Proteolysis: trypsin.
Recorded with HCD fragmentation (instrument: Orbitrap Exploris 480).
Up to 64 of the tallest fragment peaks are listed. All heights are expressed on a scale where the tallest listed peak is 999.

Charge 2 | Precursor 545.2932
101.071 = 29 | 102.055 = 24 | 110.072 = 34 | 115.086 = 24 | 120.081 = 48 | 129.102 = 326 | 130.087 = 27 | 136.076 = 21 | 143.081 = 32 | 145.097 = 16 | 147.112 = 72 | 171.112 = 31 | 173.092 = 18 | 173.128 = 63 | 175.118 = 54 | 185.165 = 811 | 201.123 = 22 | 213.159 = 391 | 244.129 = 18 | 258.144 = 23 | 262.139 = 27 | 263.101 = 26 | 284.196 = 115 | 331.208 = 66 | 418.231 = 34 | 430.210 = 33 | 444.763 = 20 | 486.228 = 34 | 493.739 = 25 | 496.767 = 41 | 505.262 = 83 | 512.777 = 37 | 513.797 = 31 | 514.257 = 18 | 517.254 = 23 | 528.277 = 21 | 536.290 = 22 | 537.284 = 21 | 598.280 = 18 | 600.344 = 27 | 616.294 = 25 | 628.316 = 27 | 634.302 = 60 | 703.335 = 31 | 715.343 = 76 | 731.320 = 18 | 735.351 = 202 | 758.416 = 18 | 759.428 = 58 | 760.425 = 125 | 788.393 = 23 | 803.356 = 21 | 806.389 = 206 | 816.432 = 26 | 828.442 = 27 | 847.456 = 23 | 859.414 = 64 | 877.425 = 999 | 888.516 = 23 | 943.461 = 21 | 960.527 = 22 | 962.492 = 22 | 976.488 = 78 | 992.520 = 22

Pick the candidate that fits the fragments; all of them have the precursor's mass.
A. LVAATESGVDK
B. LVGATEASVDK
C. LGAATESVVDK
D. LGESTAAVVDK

A fits best. b and y ions matched: 12 for A, 7 for B, 6 for C and 6 for D.

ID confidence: very high
Peak identities:
- y1 +K, 147.11
- y2 +D, 262.14
- y4 +GV, 418.23
- y5 +S, 505.26
- y6 +E, 634.30
- y7 +T, 735.35
- y8 +A, 806.39
- y9 +A, 877.43
- y10 +V, 976.49
- b2 +LV, 213.16
- b3 +A, 284.20
- b9, 828.44
- y1-H2O, 129.10
- y1-NH3, 130.09
- y2-H2O, 244.13
- y6-H2O, 616.29
- y9-H2O, 859.41
- y9-H2O²⁺, 430.21
- a2, 185.17
- precursor-H2O²⁺, 536.29
- internal AA-CO, 115.09
- internal AA, 143.08
- internal AT-CO, 145.10
- internal VA, 171.11
- internal AT, 173.09
- immonium E, 102.06